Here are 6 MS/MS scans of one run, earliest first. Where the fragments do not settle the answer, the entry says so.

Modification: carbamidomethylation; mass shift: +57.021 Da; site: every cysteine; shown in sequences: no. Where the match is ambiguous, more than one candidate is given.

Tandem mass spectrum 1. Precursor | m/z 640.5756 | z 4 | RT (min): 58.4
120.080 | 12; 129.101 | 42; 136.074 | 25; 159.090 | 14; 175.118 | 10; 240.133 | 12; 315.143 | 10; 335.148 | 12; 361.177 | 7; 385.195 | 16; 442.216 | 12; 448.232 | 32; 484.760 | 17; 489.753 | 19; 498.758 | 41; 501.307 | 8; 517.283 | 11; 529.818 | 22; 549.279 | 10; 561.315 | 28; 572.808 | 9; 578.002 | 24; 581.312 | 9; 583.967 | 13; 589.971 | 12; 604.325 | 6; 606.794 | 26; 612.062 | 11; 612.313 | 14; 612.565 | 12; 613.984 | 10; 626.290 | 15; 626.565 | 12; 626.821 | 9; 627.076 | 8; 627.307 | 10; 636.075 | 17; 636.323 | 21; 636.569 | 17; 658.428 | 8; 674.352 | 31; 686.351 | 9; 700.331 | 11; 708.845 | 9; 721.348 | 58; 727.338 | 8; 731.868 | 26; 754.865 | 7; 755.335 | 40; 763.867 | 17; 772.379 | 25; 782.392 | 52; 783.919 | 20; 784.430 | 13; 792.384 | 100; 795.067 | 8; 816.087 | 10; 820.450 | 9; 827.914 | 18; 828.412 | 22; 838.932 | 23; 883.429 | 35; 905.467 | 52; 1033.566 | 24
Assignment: GGPEREEKLTDWQKLACLLCR
Match confidence: 99%
Share of listed intensity explained: 71% | Cleavages seen: 16 of 20 | Protein match: RNA-binding protein 10 (RBM10, P98175) | Order not fixed by the main ion series: P3-E6
Fragment matches:
120.080 | 12 "none"; 129.101 | 42 "none"; 136.074 | 25 "none"; 159.090 | 14 "Imm-W"; 175.118 | 10 "y_1"; 240.133 | 12 "none"; 315.143 | 10 "internal-WQ"; 335.148 | 12 "y_2"; 361.177 | 7 "y_5++"; 385.195 | 16 "none"; 442.216 | 12 "b_8++"; 448.232 | 32 "y_3"; 484.760 | 17 "none"; 489.753 | 19 "b_9-H2O++"; 498.758 | 41 "b_9++"; 501.307 | 8 "none"; 517.283 | 11 "y_8++"; 529.818 | 22 "none"; 549.279 | 10 "b_10++"; 561.315 | 28 "y_4"; 572.808 | 9 "y_9-NH3++"; 578.002 | 24 "none"; 581.312 | 9 "y_9++"; 583.967 | 13 "none"; 589.971 | 12 "b_15+++"; 604.325 | 6 "none"; 606.794 | 26 "b_11++"; 612.062 | 11 "y_19++++"; 612.313 | 14 "y_19++++ isotope"; 612.565 | 12 "y_19++++ 2nd isotope"; 613.984 | 10 "none"; 626.290 | 15 "b_6"; 626.565 | 12 "none"; 626.821 | 9 "none"; 627.076 | 8 "none"; 627.307 | 10 "none"; 636.075 | 17 "p-H2O++++"; 636.323 | 21 "p-NH3++++"; 636.569 | 17 "p-NH3++++ isotope"; 658.428 | 8 "none"; 674.352 | 31 "y_10++"; 686.351 | 9 "none"; 700.331 | 11 "none"; 708.845 | 9 "none"; 721.348 | 58 "y_5"; 727.338 | 8 "a_7"; 731.868 | 26 "y_11++"; 754.865 | 7 "b_13-H2O++"; 755.335 | 40 "b_7"; 763.867 | 17 "b_13++"; 772.379 | 25 "none"; 782.392 | 52 "y_12++"; 783.919 | 20 "none"; 784.430 | 13 "none"; 792.384 | 100 "y_6"; 795.067 | 8 "none"; 816.087 | 10 "none"; 820.450 | 9 "none"; 827.914 | 18 "b_14++"; 828.412 | 22 "b_14++ isotope"; 838.932 | 23 "y_13++"; 883.429 | 35 "b_8"; 905.467 | 52 "y_7"; 1033.566 | 24 "y_8"

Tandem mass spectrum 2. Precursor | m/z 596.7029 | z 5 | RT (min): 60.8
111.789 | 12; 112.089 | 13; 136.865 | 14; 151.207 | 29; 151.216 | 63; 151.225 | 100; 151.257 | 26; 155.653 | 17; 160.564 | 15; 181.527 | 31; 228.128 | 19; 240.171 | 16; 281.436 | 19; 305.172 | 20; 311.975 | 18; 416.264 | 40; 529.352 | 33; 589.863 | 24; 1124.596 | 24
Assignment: RTEKPPESDDEEMKEAAGSLLHLAGIR
Match confidence: 60%
Not ruled out: another sequence or form [40%]
Fragment matches:
111.789 | 12 "none"; 112.089 | 13 "none"; 136.865 | 14 "none"; 151.207 | 29 "none"; 151.216 | 63 "none"; 151.225 | 100 "none"; 151.257 | 26 "none"; 155.653 | 17 "none"; 160.564 | 15 "none"; 181.527 | 31 "none"; 228.128 | 19 "none"; 240.171 | 16 "none"; 281.436 | 19 "none"; 305.172 | 20 "none"; 311.975 | 18 "none"; 416.264 | 40 "y_4"; 529.352 | 33 "y_5"; 589.863 | 24 "y_12++"; 1124.596 | 24 "none"

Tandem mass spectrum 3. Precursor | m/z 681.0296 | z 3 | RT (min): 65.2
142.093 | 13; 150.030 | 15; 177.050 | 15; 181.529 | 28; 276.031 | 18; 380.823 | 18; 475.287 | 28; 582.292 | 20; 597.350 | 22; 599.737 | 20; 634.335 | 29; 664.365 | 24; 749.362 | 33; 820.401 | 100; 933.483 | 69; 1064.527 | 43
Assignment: RFTMKTVLMLADQMISR
Match confidence: 90%
Share of listed intensity explained: 60% | Cleavages seen: 6 of 16 | Order not fixed by the main ion series: R1-K5, T6-L8, Q13-R17
Fragment matches:
142.093 | 13 "none"; 150.030 | 15 "none"; 177.050 | 15 "none"; 181.529 | 28 "none"; 276.031 | 18 "none"; 380.823 | 18 "none"; 475.287 | 28 "none"; 582.292 | 20 "none"; 597.350 | 22 "none"; 599.737 | 20 "none"; 634.335 | 29 "y_5"; 664.365 | 24 "b_5"; 749.362 | 33 "y_6"; 820.401 | 100 "y_7"; 933.483 | 69 "y_8"; 1064.527 | 43 "y_9"

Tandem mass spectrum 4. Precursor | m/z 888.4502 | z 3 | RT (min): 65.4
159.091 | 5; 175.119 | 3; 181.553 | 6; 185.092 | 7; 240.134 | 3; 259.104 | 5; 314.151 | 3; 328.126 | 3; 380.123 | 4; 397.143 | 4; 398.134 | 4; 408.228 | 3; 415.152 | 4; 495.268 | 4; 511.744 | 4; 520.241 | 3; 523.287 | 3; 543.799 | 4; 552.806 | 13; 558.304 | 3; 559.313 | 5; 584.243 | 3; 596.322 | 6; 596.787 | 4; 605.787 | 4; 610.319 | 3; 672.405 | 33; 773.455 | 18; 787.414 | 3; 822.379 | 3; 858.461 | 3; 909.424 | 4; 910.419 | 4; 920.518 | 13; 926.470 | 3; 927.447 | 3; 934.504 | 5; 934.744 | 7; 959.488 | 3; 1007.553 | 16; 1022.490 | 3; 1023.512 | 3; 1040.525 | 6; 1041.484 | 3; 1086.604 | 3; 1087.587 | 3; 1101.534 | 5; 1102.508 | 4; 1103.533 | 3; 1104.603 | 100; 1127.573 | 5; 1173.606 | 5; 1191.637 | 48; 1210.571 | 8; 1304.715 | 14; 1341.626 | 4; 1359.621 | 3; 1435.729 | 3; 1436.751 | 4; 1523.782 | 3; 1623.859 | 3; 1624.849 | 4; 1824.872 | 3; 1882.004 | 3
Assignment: GNSSSPAPAASITSMLSPSFTPTSVIR
Match confidence: 90%
Share of listed intensity explained: 66% | Cleavages seen: 9 of 26 | Protein match: Eukaryotic translation initiation factor 4E transporter (EIF4ENIF1, Q9NRA8) | Order not fixed by the main ion series: G1-S3, S4-M15, P22-I26
Fragment matches:
159.091 | 5 "none"; 175.119 | 3 "y_1"; 181.553 | 6 "none"; 185.092 | 7 "internal-SP"; 240.134 | 3 "internal-APA"; 259.104 | 5 "b_3"; 314.151 | 3 "none"; 328.126 | 3 "b_4-H2O"; 380.123 | 4 "none"; 397.143 | 4 "none"; 398.134 | 4 "none"; 408.228 | 3 "internal-PAPAA"; 415.152 | 4 "none"; 495.268 | 4 "none"; 511.744 | 4 "none"; 520.241 | 3 "none"; 523.287 | 3 "none"; 543.799 | 4 "y_10-H2O++"; 552.806 | 13 "y_10++"; 558.304 | 3 "none"; 559.313 | 5 "none"; 584.243 | 3 "none"; 596.322 | 6 "y_11++"; 596.787 | 4 "none"; 605.787 | 4 "none"; 610.319 | 3 "none"; 672.405 | 33 "y_6"; 773.455 | 18 "y_7"; 787.414 | 3 "none"; 822.379 | 3 "b_10-H2O"; 858.461 | 3 "none"; 909.424 | 4 "none"; 910.419 | 4 "none"; 920.518 | 13 "y_8"; 926.470 | 3 "none"; 927.447 | 3 "none"; 934.504 | 5 "none"; 934.744 | 7 "none"; 959.488 | 3 "none"; 1007.553 | 16 "y_9"; 1022.490 | 3 "b_12-H2O"; 1023.512 | 3 "none"; 1040.525 | 6 "none"; 1041.484 | 3 "none"; 1086.604 | 3 "y_10-H2O"; 1087.587 | 3 "y_10-NH3"; 1101.534 | 5 "none"; 1102.508 | 4 "none"; 1103.533 | 3 "none"; 1104.603 | 100 "y_10"; 1127.573 | 5 "none"; 1173.606 | 5 "none"; 1191.637 | 48 "y_11"; 1210.571 | 8 "b_14-H2O"; 1304.715 | 14 "y_12"; 1341.626 | 4 "none"; 1359.621 | 3 "b_15"; 1435.729 | 3 "none"; 1436.751 | 4 "none"; 1523.782 | 3 "none"; 1623.859 | 3 "none"; 1624.849 | 4 "none"; 1824.872 | 3 "none"; 1882.004 | 3 "none"

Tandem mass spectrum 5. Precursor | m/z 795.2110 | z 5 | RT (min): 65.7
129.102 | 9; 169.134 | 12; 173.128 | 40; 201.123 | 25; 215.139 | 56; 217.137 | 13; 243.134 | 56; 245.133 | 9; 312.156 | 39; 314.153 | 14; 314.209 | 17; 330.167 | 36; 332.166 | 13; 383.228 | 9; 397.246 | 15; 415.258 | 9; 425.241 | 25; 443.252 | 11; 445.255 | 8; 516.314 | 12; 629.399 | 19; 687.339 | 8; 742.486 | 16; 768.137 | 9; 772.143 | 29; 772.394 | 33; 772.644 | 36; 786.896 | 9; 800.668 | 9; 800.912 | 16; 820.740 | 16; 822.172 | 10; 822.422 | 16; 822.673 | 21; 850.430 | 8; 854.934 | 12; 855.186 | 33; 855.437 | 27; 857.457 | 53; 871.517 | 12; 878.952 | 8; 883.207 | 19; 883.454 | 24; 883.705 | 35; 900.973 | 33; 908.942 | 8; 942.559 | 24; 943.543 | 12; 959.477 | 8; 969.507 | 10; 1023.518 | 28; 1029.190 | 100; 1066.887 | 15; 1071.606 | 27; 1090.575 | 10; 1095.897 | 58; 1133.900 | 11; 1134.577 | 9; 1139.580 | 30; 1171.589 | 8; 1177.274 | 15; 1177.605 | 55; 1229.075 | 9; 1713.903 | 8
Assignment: IESILMSLPLTARWEYMHSPSENSKEAEILEVLR
Match confidence: 90%
Share of listed intensity explained: 62% | Cleavages seen: 16 of 33 | Protein match: Oxygen-dependent coproporphyrinogen-III oxidase, mitochondrial (CPOX, P36551) | Order not fixed by the main ion series: I1-E2, P9-M17, P20-K25, E31-R34
Fragment matches:
129.102 | 9 "none"; 169.134 | 12 "none"; 173.128 | 40 "internal-SI-CO"; 201.123 | 25 "internal-SI"; 215.139 | 56 "a_2"; 217.137 | 13 "internal-LM-CO"; 243.134 | 56 "b_2"; 245.133 | 9 "internal-LM"; 312.156 | 39 "b_3-H2O"; 314.153 | 14 "internal-LMS-H2O"; 314.209 | 17 "internal-SIL"; 330.167 | 36 "b_3"; 332.166 | 13 "internal-LMS"; 383.228 | 9 "internal-PLTA"; 397.246 | 15 "none"; 415.258 | 9 "a_4"; 425.241 | 25 "b_4-H2O"; 443.252 | 11 "b_4"; 445.255 | 8 "none"; 516.314 | 12 "y_4"; 629.399 | 19 "y_5"; 687.339 | 8 "none"; 742.486 | 16 "y_6"; 768.137 | 9 "none"; 772.143 | 29 "none"; 772.394 | 33 "none"; 772.644 | 36 "none"; 786.896 | 9 "none"; 800.668 | 9 "none"; 800.912 | 16 "none"; 820.740 | 16 "none"; 822.172 | 10 "none"; 822.422 | 16 "none"; 822.673 | 21 "none"; 850.430 | 8 "none"; 854.934 | 12 "none"; 855.186 | 33 "none"; 855.437 | 27 "none"; 857.457 | 53 "y_15++"; 871.517 | 12 "y_7"; 878.952 | 8 "none"; 883.207 | 19 "none"; 883.454 | 24 "none"; 883.705 | 35 "none"; 900.973 | 33 "y_16++"; 908.942 | 8 "none"; 942.559 | 24 "y_8"; 943.543 | 12 "none"; 959.477 | 8 "none"; 969.507 | 10 "y_17++"; 1023.518 | 28 "none"; 1029.190 | 100 "y_26+++"; 1066.887 | 15 "y_27+++"; 1071.606 | 27 "y_9"; 1090.575 | 10 "none"; 1095.897 | 58 "y_28+++"; 1133.900 | 11 "none"; 1134.577 | 9 "none"; 1139.580 | 30 "y_29+++"; 1171.589 | 8 "none"; 1177.274 | 15 "y_30+++"; 1177.605 | 55 "y_30+++ isotope"; 1229.075 | 9 "none"; 1713.903 | 8 "y_15"

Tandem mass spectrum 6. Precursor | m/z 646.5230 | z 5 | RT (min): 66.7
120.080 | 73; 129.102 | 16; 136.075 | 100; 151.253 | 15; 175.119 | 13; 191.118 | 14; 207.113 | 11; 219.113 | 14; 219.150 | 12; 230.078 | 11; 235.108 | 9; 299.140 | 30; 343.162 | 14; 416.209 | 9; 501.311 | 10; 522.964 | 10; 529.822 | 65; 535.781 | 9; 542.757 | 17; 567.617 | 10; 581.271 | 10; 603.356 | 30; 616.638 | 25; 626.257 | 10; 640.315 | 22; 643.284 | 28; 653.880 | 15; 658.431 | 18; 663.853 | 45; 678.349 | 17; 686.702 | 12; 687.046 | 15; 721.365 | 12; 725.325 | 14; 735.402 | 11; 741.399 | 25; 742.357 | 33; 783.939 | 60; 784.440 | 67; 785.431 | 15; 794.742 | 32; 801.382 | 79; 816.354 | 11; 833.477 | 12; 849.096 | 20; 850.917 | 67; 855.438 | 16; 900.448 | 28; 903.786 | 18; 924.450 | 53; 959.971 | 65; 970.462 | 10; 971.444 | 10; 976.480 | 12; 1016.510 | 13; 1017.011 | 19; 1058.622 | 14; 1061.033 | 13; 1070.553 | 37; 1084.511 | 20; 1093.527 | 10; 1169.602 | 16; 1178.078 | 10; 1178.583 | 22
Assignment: QNRDEVLDNLLAFVCDIRPEIHENYR
Match confidence: 99%
Share of listed intensity explained: 54% | Cleavages seen: 15 of 25 | Protein match: V-type proton ATPase subunit G 1 (ATP6V1G1, O75348) | Order not fixed by the main ion series: Q1-E5, I17-E20, I21-H22, E23-Y25
Fragment matches:
120.080 | 73 "Imm-F"; 129.102 | 16 "none"; 136.075 | 100 "Imm-Y"; 151.253 | 15 "none"; 175.119 | 13 "y_1"; 191.118 | 14 "internal-AF-CO"; 207.113 | 11 "none"; 219.113 | 14 "internal-AF"; 219.150 | 12 "none"; 230.078 | 11 "internal-DN"; 235.108 | 9 "none"; 299.140 | 30 "none"; 343.162 | 14 "internal-LDN"; 416.209 | 9 "y_6++"; 501.311 | 10 "none"; 522.964 | 10 "none"; 529.822 | 65 "none"; 535.781 | 9 "none"; 542.757 | 17 "b_9++"; 567.617 | 10 "y_13+++"; 581.271 | 10 "y_4"; 603.356 | 30 "none"; 616.638 | 25 "y_14+++"; 626.257 | 10 "b_5-NH3"; 640.315 | 22 "y_15+++"; 643.284 | 28 "b_5"; 653.880 | 15 "none"; 658.431 | 18 "none"; 663.853 | 45 "y_10++"; 678.349 | 17 "none"; 686.702 | 12 "none"; 687.046 | 15 "none"; 721.365 | 12 "y_11++"; 725.325 | 14 "b_6-NH3"; 735.402 | 11 "none"; 741.399 | 25 "none"; 742.357 | 33 "b_6"; 783.939 | 60 "none"; 784.440 | 67 "none"; 785.431 | 15 "none"; 794.742 | 32 "none"; 801.382 | 79 "y_12++"; 816.354 | 11 "none"; 833.477 | 12 "none"; 849.096 | 20 "none"; 850.917 | 67 "y_13++"; 855.438 | 16 "b_7"; 900.448 | 28 "none"; 903.786 | 18 "none"; 924.450 | 53 "y_14++"; 959.971 | 65 "y_15++"; 970.462 | 10 "b_8"; 971.444 | 10 "none"; 976.480 | 12 "none"; 1016.510 | 13 "y_16++"; 1017.011 | 19 "y_16++ isotope"; 1058.622 | 14 "none"; 1061.033 | 13 "none"; 1070.553 | 37 "none"; 1084.511 | 20 "b_9"; 1093.527 | 10 "none"; 1169.602 | 16 "none"; 1178.078 | 10 "none"; 1178.583 | 22 "y_19-H2O++"

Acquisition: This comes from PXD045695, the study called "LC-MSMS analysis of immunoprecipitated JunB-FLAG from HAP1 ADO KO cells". The biological material was derived from Homo sapiens. Conditions of this sample: strain: HAP1; material: cells; genotype: ADO knockout, transfected with JUNB-FLAG plasmid; health: chronic myelogenous leukemia derived cell line; treatment: non-targeting control siRNA; dose: 25 nM siRNA; medium: IMDM; extract: JUNB-FLAG immunoprecipitation (Flag-Trap), Arg-C digest. Instrument used: Orbitrap Eclipse. Fragmentation used: HCD.